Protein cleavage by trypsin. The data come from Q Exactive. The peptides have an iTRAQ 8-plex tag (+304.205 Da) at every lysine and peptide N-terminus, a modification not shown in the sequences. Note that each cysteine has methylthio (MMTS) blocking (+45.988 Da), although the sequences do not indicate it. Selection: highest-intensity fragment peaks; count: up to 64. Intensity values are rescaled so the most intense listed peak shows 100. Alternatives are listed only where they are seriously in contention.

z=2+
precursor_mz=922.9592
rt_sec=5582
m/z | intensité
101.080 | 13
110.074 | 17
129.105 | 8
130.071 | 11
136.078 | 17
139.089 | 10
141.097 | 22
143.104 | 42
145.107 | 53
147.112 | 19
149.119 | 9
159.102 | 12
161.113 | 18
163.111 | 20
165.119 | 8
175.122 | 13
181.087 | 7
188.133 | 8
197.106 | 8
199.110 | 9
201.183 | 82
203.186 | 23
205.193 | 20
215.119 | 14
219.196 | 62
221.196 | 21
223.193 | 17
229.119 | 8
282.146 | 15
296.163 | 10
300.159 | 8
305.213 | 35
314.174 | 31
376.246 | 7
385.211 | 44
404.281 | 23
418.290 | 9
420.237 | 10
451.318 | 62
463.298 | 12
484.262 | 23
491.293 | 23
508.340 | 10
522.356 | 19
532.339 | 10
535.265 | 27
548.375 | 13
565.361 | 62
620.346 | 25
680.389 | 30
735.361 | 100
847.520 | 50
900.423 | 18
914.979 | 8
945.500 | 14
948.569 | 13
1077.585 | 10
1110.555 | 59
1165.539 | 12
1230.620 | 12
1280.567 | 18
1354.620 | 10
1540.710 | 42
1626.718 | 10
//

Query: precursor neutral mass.
1843.904 Da, obtained as 2 × (m/z − 1.00728).

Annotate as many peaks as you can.
735.36 -> b3 | 451.32 -> y1 | 565.36 -> y3 | 1110.56 -> y8 | 305.21 -> whole tag | 680.39 -> y4 | 491.29 -> b1 | 900.42 -> y6 | 1280.57 -> b8 | 945.50 -> b5 | 463.30 -> a1 | 1165.54 -> b7 | 1354.62 -> y10 | 508.34 -> y2

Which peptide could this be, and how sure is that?
* WEDPICAN(deam)GGK (0.99)

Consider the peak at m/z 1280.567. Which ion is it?
The peak at m/z 1280.567 is assigned to b8, which represents the first 8 residues (WEDPICAN), charge 1+.

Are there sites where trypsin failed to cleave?
No missed sites.

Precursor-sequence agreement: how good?
With a calculated m/z of 922.9602, the error comes to -1.1 ppm.

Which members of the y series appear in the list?
y1, y2, y3, y4, y6, y8 and y10.